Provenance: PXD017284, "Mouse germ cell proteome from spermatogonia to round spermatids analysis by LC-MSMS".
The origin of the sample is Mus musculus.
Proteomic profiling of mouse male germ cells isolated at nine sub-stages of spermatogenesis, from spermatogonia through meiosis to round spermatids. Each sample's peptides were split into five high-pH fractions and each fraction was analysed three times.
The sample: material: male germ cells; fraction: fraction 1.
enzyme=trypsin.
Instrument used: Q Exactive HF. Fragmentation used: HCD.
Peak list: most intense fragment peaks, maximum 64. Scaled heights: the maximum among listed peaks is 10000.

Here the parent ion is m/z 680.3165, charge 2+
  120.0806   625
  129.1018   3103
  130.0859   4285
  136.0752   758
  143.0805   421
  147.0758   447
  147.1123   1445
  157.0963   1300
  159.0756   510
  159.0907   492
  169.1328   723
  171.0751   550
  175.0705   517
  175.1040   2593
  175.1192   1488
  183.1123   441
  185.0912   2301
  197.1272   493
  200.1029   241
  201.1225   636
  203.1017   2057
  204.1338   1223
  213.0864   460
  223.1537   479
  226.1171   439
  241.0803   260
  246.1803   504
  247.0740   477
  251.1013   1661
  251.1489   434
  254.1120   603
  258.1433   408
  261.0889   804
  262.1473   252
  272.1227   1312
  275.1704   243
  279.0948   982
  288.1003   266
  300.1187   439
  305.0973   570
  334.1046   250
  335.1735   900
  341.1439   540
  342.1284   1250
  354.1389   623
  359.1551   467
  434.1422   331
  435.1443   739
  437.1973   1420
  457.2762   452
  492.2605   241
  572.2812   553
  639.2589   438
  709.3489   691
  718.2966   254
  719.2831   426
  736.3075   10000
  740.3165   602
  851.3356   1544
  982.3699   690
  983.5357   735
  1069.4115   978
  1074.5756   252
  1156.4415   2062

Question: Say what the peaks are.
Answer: {"147.1123": "y1", "204.1338": "y2", "335.1735": "y3", "572.2812": "y10^2", "354.1389": "b3", "740.3165": "b7", "129.1018": "y1-18", "130.0859": "y1-17", "159.0907": "W immonium"}

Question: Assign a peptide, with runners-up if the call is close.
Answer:
  TDHASEVWVMGK (99%)

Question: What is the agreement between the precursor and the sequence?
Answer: Calculated m/z 680.3217 implies an error of -7.7 ppm.